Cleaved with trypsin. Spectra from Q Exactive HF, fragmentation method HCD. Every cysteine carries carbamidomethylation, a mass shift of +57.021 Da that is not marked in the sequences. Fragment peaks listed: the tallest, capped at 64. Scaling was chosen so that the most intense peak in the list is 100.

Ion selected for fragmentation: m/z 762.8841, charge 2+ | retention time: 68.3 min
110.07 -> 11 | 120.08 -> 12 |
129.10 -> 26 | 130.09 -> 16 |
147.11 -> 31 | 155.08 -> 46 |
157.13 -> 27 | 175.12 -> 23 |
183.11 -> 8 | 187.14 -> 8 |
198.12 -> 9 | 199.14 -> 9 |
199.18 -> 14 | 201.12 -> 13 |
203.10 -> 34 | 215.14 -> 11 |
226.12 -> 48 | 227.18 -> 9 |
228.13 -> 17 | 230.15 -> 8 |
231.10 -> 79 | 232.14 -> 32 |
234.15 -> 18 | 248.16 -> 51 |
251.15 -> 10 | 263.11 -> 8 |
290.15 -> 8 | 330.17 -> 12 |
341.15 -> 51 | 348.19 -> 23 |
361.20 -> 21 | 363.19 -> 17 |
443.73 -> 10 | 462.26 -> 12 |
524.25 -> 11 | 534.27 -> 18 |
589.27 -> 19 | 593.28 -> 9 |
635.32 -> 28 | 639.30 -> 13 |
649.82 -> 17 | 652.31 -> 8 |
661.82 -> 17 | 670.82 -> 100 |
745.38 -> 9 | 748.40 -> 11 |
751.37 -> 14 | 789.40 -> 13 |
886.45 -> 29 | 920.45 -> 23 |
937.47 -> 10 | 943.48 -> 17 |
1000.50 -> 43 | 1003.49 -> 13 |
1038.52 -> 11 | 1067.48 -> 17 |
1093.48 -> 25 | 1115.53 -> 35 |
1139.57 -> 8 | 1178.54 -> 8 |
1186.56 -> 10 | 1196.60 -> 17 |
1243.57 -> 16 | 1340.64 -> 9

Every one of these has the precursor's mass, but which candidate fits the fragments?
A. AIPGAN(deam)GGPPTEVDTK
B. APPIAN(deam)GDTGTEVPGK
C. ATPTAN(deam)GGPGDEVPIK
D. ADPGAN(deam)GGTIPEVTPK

A, peptide AIPGAN(deam)GGPPTEVDTK. Matches among the b and y ions: 15 for A, 1 for B, 1 for C and 2 for D.

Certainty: 99%
Labelled peaks: y1 = 147.11 | y2 = 248.16 | y3 = 363.19 | y4 = 462.26 | y7 = 789.40 | y8 = 886.45 | y8++ = 443.73 | y9 = 943.48 | y10 = 1000.50 | y11 = 1115.53 | y12 = 1186.56 | y13 = 1243.57 | y14 = 1340.64 | y14++ = 670.82 | b8 = 639.30 | y1-H2O = 129.10 | y1-NH3 = 130.09 | y2-H2O = 230.15 | y14-H2O++ = 661.82 | a2 = 157.13 | internal PGA = 226.12 | internal TEV = 330.17 | internal PGAN(deam) = 341.15